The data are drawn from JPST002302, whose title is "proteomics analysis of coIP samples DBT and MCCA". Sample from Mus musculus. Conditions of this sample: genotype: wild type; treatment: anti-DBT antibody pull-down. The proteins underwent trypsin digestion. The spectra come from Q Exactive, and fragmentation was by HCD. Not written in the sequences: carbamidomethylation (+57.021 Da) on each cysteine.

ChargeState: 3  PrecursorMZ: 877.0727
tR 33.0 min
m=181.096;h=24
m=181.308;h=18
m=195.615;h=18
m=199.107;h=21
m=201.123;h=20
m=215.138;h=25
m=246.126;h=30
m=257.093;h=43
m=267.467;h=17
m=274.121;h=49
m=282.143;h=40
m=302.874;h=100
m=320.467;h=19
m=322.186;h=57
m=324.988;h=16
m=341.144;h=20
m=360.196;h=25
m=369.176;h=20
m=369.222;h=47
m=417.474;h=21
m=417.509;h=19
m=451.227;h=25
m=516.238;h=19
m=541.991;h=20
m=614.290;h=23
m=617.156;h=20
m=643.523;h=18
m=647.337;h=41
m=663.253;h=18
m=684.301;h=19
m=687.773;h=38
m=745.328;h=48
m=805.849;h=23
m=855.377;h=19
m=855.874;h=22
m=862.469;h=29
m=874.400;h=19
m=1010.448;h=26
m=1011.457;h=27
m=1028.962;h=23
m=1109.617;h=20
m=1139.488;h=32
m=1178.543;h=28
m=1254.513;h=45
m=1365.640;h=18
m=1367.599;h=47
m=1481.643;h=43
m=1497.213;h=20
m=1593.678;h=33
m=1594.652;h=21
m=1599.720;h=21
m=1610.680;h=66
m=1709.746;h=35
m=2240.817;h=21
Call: LCPTTSFLVENLDEHQMYEFR
P(correct): 99%
PTMs: only the fixed ones
Error: -1.0 ppm
Matched intensity: 49%
Bond coverage: 13 of 20
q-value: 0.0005
From protein: Titin (Ttn, A2ASS6)
Location: 17137-17157
Explained peaks: 181.10 (internal PT-H2O) | 199.11 (internal PT) | 246.13 (a2) | 274.12 (b2) | 322.19 (y2) | 451.23 (y3) | 614.29 (y4) | 647.34 (internal PTTSFL) | 684.30 (y10++) | 745.33 (y5) | 805.85 (y12++) | 855.38 (y13++) | 855.87 (y13++ M+1) | 1010.45 (y7) | 1011.46 (y7 M+1) | 1028.96 (y16++) | 1139.49 (y8) | 1178.54 (y19++) | 1254.51 (y9) | 1367.60 (y10) | 1481.64 (y11) | 1610.68 (y12) | 1709.75 (y13)